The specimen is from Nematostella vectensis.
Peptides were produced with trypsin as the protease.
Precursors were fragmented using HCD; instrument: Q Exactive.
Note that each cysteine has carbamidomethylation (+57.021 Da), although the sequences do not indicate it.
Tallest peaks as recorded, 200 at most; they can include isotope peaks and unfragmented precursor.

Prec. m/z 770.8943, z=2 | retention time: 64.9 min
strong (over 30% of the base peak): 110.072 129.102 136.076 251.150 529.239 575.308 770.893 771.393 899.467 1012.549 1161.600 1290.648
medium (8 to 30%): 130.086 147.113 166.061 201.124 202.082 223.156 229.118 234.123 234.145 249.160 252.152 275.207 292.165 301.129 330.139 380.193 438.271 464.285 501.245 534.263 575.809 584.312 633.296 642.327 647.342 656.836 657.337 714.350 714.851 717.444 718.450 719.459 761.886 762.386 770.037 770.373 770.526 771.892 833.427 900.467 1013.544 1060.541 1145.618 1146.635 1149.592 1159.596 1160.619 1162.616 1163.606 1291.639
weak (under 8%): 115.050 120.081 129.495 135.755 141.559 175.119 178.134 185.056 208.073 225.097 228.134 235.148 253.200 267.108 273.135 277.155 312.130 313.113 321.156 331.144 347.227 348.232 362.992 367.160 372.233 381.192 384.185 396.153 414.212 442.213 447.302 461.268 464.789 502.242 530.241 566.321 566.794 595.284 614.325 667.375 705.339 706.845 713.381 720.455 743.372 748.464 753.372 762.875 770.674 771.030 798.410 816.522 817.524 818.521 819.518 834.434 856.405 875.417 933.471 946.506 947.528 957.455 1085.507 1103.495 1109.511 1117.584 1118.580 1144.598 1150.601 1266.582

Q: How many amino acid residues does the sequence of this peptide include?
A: 12 residues in total.

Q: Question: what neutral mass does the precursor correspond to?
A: It is 1539.774 Da, since (m/z − 1.00728) × 2 gives that value.

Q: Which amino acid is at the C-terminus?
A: That is lysine (K).

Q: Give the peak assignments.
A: 147.113 (y1 +K); 275.207 (y2 +K); 438.271 (y3 +Y); 667.375 (y5 +TQ); 798.410 (y6 +M); 899.467 (y7 +T); 1012.549 (y8 +I); 575.308 (y9^2 +H); 656.836 (y10^2 +Y); 713.381 (y11^2 +L); 229.118 (b2 +DL); 529.239 (b4 +YH); 642.327 (b5 +I); 743.372 (b6 +T); 1266.582 (b10); 129.102 (y1-18); 130.086 (y1-17); 566.794 (y9-17^2); 856.405 (b7-18); 957.455 (b8-18); 1085.507 (b9-18); 201.124 (a2); 501.245 (a4); 614.325 (a5); 761.886 (precursor-18^2); 762.386 (precursor-17^2); 770.893 (precursor^2); 414.212 (int(LYH)); 110.072 (imm H); 136.076 (imm Y); 530.241 (b4 M+1); 575.809 (y9^2 M+1); 657.337 (y10^2 M+1); 771.393 (precursor^2 M+1); 771.892 (precursor^2 M+2); 900.467 (y7 M+1); 1013.544 (y8 M+1)

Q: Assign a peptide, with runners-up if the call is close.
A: DLYHITMTQYKK [99%]

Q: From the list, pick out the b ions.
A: b2, b4, b5, b6 and b10.

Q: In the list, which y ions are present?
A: y1, y2, y3, y5, y6, y7, y8, y9, y10 and y11.

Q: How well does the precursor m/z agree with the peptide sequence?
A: Referenced to the computed m/z of 770.8951, the error is -1.0 ppm.

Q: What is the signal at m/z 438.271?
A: Identity of m/z 438.271: y3 - the last 3 residues (YKK), charge 1+.